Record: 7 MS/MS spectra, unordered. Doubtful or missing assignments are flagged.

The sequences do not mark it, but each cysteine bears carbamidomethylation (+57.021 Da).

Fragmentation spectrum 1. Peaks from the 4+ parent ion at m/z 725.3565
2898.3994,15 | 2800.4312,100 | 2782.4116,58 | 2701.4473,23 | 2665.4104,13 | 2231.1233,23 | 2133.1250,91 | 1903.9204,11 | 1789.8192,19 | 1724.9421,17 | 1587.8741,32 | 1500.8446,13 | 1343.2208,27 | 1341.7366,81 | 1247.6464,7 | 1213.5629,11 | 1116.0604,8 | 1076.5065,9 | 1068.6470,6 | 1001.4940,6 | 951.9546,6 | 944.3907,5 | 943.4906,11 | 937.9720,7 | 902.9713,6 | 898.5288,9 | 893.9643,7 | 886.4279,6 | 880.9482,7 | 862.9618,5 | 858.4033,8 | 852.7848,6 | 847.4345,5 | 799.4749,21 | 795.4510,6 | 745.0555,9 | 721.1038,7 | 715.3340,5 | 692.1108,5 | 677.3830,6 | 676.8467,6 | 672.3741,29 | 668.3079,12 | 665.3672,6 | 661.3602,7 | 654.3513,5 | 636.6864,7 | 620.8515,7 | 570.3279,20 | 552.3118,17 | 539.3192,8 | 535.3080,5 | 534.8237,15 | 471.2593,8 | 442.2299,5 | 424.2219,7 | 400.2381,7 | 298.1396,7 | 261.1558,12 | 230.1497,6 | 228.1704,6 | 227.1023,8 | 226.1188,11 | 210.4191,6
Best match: KTGT[Phospho]TVPES[Phospho]IHSFIGDGLVKPEALNK (65%) or KTGTT[Phospho]VPES[Phospho]IHSFIGDGLVKPEALNK (25%) or KT[Phospho]GTTVPES[Phospho]IHSFIGDGLVKPEALNK (5%)
Peak labels for the first candidate: 227.1023 [internal PE], 228.1704 [internal VK], 230.1497 [b2+], 261.1558 [y2+], 298.1396 [internal PEA], 400.2381 [y7++], 471.2593 [b5-H3PO4+], 534.8237 [y10++], 570.3279 [b6-H3PO4+], 620.8515 [y12++], 654.3513 [y6-NH3+], 668.3079 [b6+], 677.3830 [y13++], 721.1038 [p-NH3++++], 799.4749 [y7+], 862.9618 [y16++], 898.5288 [y8+], 944.3907 [b17++], 951.9546 [b18-H3PO4++], 1001.4940 [b19-H3PO4++], 1068.6470 [y10+], 1076.5065 [b10-H3PO4+], 1116.0604 [y20++], 1213.5629 [b11-H3PO4+], 1500.8446 [y14+], 1587.8741 [y15+], 1724.9421 [y16+], 1789.8192 [b17-H3PO4+], 2133.1250 [y20-H3PO4+], 2231.1233 [y20+], 2898.3994 [p+]

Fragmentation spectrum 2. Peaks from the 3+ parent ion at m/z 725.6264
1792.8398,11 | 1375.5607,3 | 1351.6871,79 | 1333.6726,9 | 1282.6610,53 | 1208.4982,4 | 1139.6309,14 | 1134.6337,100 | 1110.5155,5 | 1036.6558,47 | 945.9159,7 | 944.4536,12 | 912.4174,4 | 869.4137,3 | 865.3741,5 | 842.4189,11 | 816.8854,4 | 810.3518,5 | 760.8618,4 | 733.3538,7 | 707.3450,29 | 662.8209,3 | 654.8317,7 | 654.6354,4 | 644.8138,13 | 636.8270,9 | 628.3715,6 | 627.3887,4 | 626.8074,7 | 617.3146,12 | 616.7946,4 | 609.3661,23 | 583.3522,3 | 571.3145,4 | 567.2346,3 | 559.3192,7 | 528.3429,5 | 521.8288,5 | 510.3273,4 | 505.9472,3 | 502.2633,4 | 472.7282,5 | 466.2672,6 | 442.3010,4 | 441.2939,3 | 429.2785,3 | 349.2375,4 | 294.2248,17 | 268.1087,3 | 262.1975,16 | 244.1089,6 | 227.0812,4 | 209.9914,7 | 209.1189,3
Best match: WGS[Phospho]QGNRTPS[Phospho]PNSNEQQK (50%) or WGSQGNRT[Phospho]PS[Phospho]PNSNEQQK (40%)
Peak labels for the first candidate: 244.1089 [b2+], 472.7282 [y8++], 567.2346 [b10-H3PO4++], 733.3538 [y6+], 810.3518 [y14-NH3++], 869.4137 [b8-H3PO4+], 944.4536 [y8+], 945.9159 [y17-H3PO4++], 1110.5155 [y10-H3PO4+], 1208.4982 [y10+]

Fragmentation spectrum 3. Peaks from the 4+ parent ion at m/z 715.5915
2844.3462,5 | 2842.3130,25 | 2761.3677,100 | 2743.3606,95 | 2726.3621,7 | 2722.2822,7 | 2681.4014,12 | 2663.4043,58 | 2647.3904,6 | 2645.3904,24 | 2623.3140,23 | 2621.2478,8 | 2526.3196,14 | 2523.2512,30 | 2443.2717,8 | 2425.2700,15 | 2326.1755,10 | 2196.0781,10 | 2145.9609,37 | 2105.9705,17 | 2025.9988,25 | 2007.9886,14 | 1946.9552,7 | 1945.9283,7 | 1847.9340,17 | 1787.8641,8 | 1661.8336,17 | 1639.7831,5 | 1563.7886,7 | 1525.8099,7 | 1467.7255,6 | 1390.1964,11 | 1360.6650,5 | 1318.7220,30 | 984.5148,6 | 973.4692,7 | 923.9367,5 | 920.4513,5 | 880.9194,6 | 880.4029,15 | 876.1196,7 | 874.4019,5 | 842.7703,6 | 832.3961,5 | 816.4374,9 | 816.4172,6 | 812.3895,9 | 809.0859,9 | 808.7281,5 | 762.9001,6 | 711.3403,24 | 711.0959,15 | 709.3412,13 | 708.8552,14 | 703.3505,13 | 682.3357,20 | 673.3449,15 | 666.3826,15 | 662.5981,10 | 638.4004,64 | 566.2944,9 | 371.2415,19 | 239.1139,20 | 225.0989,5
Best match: HTVVEHLVSHHS[Phospho]PQRTES[Phospho]PGIPVR (50%) or HTVVEHLVS[Phospho]HHSPQRTES[Phospho]PGIPVR (30%) or another sequence or form (20%)
Peak labels for the first candidate: 239.1139 [b2+], 371.2415 [y3+], 566.2944 [b5+], 638.4004 [y6+], 673.3449 [b12-H3PO4++], 703.3505 [b6+], 708.8552 [y12++], 711.0959 [p-H2O++++], 711.3403 [p-NH3++++], 816.4374 [b7+], 923.9367 [y16-H3PO4++], 973.4692 [y17-H3PO4++], 1318.7220 [y12-H3PO4+], 1945.9283 [y17-H3PO4+], 2196.0781 [y19-H3PO4+], 2523.2512 [y22-H3PO4+], 2621.2478 [y22+], 2722.2822 [y23+]

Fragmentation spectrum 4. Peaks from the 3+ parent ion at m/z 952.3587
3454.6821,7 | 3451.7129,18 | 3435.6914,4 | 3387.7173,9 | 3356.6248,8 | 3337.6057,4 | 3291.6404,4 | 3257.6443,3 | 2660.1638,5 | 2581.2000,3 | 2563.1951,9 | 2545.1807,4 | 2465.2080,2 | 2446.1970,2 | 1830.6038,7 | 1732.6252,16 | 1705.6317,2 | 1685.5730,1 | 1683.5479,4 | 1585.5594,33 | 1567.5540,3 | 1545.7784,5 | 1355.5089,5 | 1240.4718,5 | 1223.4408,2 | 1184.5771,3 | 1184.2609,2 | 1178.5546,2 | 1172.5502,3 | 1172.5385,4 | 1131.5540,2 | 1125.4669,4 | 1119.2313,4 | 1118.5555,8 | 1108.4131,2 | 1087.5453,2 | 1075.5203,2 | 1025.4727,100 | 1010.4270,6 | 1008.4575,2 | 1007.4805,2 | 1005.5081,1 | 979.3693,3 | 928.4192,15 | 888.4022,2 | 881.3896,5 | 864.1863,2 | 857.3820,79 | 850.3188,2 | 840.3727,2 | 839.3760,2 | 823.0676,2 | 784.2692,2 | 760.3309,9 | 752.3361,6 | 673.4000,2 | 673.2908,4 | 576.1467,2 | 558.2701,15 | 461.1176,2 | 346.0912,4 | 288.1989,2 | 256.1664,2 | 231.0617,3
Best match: S[Phospho]YSRFEEEDDDDDFPAPSDGYYR (50%) or SYS[Phospho]RFEEEDDDDDFPAPSDGYYR (45%)
Peak labels for the first candidate: 231.0617 [internal DD], 346.0912 [internal DDD], 461.1176 [internal DDDD], 558.2701 [y4+], 673.2908 [y5+], 752.3361 [b6-H3PO4+], 760.3309 [y6+], 839.3760 [y7-H2O+], 840.3727 [y7-NH3+], 850.3188 [b6+], 857.3820 [y7+], 881.3896 [b7-H3PO4+], 928.4192 [y8+], 979.3693 [b7+], 1007.4805 [y9-H2O+], 1008.4575 [y9-NH3+], 1010.4270 [b8-H3PO4+], 1025.4727 [y9+], 1108.4131 [b8+], 1125.4669 [b9-H3PO4+], 1172.5385 [y10+], 1223.4408 [b9+], 1240.4718 [b10-H3PO4+], 1355.5089 [b11-H3PO4+], 1585.5594 [b13-H3PO4+], 1683.5479 [b13+], 1732.6252 [b14-H3PO4+], 1830.6038 [b14+]

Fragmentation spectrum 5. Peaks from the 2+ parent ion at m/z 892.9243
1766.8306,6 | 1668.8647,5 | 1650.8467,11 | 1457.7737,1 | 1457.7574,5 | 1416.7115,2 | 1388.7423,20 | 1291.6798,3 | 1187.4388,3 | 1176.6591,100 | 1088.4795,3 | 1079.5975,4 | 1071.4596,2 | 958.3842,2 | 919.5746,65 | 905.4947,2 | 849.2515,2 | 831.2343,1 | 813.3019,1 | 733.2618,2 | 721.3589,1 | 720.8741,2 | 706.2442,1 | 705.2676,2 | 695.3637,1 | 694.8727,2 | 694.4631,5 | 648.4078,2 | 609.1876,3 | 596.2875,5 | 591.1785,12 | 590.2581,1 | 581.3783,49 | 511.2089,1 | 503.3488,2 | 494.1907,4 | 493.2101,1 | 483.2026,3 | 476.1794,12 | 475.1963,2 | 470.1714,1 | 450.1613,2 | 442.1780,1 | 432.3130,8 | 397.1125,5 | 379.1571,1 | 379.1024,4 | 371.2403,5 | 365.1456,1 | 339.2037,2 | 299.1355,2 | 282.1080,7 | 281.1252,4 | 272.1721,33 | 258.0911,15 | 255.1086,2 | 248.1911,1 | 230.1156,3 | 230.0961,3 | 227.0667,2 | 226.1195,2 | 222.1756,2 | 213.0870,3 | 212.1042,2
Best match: QTS[Phospho]PDPCPQLPLVPR (99%)
Mods: phosphorylation on S3 | Precursor mass error: +0.7 ppm | Bonds covered: 10 of 14 | Residues whose order the peaks leave open: Q1-T2, P8-Q9, P11-L12, P14-R15
Peak labels: 212.1042 [b2-H2O+], 213.0870 [b2-NH3+], 226.1195 [internal PQ], 230.0961 [internal PC-CO], 230.1156 [b2+], 258.0911 [internal PC], 272.1721 [y2+], 299.1355 [b3-H3PO4+], 339.2037 [internal PQL], 371.2403 [y3+], 379.1024 [b3-H2O+], 397.1125 [b3+], 470.1714 [internal PDPC], 483.2026 [internal PCPQ], 581.3783 [y5+], 591.1785 [b5-H2O+], 596.2875 [internal PCPQL], 609.1876 [b5+], 648.4078 [internal PQLPLV], 694.4631 [y6+], 694.8727 [y12++], 706.2442 [b6+], 849.2515 [b7-NH3+], 919.5746 [y8+], 1079.5975 [y9+], 1176.6591 [y10+], 1187.4388 [b10-NH3+], 1291.6798 [y11+], 1388.7423 [y12+], 1457.7574 [y13-H3PO4+]

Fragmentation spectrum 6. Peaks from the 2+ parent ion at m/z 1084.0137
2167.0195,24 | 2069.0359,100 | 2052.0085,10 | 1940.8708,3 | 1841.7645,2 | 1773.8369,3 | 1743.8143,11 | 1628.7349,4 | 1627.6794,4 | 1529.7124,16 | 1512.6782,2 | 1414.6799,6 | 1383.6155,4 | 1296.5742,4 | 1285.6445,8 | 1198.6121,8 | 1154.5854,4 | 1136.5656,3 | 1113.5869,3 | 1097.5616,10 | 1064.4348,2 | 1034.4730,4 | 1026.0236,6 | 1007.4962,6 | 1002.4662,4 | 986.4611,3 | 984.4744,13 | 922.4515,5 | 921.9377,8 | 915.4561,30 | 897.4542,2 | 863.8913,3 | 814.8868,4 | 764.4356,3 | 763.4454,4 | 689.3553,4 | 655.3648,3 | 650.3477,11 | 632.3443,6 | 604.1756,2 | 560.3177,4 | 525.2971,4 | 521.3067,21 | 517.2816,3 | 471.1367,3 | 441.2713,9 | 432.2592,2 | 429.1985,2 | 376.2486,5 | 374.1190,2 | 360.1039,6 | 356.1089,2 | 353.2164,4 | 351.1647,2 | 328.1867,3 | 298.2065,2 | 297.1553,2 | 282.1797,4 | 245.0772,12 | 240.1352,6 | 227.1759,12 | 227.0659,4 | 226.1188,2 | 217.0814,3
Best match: LLVDVDESTLS[Phospho]PEEQKER (99%)
Mods: phosphorylation on S11 | Precursor mass error: +1.6 ppm | Bonds covered: 11 of 17 | Residues whose order the peaks leave open: T9-S11, P12-E13, K16-R18
Peak labels: 227.1759 [b2+], 328.1867 [internal LVD], 429.1985 [internal VDVD], 432.2592 [y3+], 441.2713 [b4+], 560.3177 [y4+], 655.3648 [b6+], 689.3553 [y5+], 814.8868 [y14-H3PO4++], 863.8913 [y14++], 897.4542 [y7-H2O+], 915.4561 [y7+], 921.9377 [y16-H3PO4++], 984.4744 [y8-H3PO4+], 1064.4348 [y8-H2O+], 1097.5616 [y9-H3PO4+], 1154.5854 [b11-H3PO4+], 1198.6121 [y10-H3PO4+], 1285.6445 [y11-H3PO4+], 1296.5742 [y10+], 1383.6155 [y11+], 1414.6799 [y12-H3PO4+], 1512.6782 [y12+], 1529.7124 [y13-H3PO4+], 1627.6794 [y13+], 1743.8143 [y15-H3PO4+], 1841.7645 [y15+], 1940.8708 [y16+], 2167.0195 [p+]

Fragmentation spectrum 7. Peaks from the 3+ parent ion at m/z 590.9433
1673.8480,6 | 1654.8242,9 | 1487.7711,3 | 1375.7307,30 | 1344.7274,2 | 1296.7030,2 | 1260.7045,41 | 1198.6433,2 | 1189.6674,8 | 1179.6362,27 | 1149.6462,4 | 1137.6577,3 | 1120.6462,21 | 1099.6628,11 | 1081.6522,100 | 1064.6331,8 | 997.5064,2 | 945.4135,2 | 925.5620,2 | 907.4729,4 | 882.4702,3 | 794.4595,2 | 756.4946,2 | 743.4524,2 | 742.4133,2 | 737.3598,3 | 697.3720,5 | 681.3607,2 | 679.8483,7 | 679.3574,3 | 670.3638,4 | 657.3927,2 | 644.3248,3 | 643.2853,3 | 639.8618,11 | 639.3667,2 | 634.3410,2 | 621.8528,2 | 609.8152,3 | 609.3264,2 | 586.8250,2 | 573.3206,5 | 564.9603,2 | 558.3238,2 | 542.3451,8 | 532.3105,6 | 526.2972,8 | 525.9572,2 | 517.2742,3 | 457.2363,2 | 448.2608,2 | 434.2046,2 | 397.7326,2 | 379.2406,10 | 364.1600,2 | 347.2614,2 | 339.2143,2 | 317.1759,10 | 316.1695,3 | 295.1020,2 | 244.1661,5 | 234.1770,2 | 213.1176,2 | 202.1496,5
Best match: QGGS[Phospho]PDGQGLHVSNLPK (90%)
Mods: phosphorylation on S4 | Precursor mass error: -1.0 ppm | Bonds covered: 6 of 16 | Residues whose order the peaks leave open: Q1-S4, P5-D6, G7-L10, S13-L15, P16-K17
Peak labels: 244.1661 [y2+], 397.7326 [y7++], 558.3238 [y5+], 657.3927 [y6+], 681.3607 [y13++], 794.4595 [y7+], 1149.6462 [y11+], 1487.7711 [y15-H3PO4+]

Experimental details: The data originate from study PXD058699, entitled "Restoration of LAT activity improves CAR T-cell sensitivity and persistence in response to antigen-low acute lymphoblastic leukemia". Origin (species): Homo sapiens. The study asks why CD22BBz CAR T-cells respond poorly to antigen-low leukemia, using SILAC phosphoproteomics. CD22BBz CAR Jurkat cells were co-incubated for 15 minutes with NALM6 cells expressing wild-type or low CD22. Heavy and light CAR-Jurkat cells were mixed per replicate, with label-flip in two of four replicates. Peptides were produced with trypsin as the protease. Instrument used: Q Exactive HF-X. These are deconvoluted peaks, so an ion of higher charge, the precursor included, can appear at its 1+ m/z.